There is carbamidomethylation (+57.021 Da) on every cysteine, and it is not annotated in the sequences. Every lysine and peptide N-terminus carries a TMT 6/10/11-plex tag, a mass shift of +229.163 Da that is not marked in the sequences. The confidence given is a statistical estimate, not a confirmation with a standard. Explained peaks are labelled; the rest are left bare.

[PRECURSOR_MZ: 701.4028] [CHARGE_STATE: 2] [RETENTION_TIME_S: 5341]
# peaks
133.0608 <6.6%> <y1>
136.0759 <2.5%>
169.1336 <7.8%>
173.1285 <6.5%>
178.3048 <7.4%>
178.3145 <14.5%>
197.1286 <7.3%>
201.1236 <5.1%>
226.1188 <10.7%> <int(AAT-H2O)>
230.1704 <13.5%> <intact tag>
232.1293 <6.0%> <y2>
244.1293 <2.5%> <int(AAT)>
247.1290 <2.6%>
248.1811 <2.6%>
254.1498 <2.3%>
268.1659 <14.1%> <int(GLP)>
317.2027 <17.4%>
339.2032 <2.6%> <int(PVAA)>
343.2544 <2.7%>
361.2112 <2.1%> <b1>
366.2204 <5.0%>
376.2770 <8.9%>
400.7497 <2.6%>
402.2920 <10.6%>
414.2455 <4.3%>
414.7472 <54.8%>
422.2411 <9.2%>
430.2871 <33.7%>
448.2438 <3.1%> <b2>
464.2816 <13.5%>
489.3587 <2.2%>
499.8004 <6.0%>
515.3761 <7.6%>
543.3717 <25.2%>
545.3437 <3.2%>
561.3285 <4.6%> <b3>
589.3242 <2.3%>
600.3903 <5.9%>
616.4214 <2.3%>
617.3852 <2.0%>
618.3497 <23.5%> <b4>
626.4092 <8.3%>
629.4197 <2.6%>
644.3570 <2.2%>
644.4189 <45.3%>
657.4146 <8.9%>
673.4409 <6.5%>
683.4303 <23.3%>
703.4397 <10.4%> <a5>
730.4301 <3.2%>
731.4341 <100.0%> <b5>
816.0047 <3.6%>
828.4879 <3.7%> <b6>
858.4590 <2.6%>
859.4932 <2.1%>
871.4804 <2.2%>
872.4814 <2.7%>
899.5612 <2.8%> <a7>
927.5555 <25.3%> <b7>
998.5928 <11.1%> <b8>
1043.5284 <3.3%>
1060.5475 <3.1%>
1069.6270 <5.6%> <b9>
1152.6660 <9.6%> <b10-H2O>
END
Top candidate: MSLGLPVAATVN, near certain
Mods: only the fixed ones | Error: +0.7 ppm | Explained intensity: 39% | Backbone bonds with an ion: 11 of 11 | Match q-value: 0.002 | Order not fixed by the main ion series: none

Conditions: The sample was taken from Arabidopsis thaliana. Recorded for this sample: strain: Col-4; material: seedlings; genotype: wild type; medium: half-strength Murashige and Skoog, 1% sucrose, agar; fraction: 5. The enzyme used for digestion was trypsin. MS2 spectra: HCD, acquired on Orbitrap Fusion Lumos.